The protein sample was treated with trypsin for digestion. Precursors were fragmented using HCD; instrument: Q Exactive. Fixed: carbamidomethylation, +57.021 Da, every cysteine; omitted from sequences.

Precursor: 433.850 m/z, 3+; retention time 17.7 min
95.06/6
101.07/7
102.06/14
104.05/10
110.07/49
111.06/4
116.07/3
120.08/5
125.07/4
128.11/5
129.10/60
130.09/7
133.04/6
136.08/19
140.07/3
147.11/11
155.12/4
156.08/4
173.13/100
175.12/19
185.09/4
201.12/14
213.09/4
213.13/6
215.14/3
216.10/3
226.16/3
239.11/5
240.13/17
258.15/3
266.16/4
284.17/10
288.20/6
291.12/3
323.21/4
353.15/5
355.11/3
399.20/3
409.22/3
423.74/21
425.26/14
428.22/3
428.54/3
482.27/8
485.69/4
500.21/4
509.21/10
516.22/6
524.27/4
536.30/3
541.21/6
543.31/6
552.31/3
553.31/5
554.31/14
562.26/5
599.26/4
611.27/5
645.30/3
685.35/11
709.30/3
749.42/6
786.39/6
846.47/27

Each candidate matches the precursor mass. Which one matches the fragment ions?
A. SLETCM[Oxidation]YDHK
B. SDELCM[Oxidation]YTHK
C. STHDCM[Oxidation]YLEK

Which one? A, SLETCM[Oxidation]YDHK. A count of matched b and y ions gives 7 for A, 2 for B and 2 for C.

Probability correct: 0.99
What each peak is: {"y1+": 147.11, "y2+": 284.17, "y3+": 399.20, "y4+": 562.26, "y5+": 709.30, "y7++": 485.69, "b2+": 201.12, "y1-H2O+": 129.10, "y1-NH3+": 130.09, "y2-H2O+": 266.16, "y5-CH4SO+": 645.30, "y8-H2O++": 541.21, "a2+": 173.13, "E immonium": 102.06, "M immonium": 104.05, "H immonium": 110.07, "C(cam) immonium": 133.04, "Y immonium": 136.08}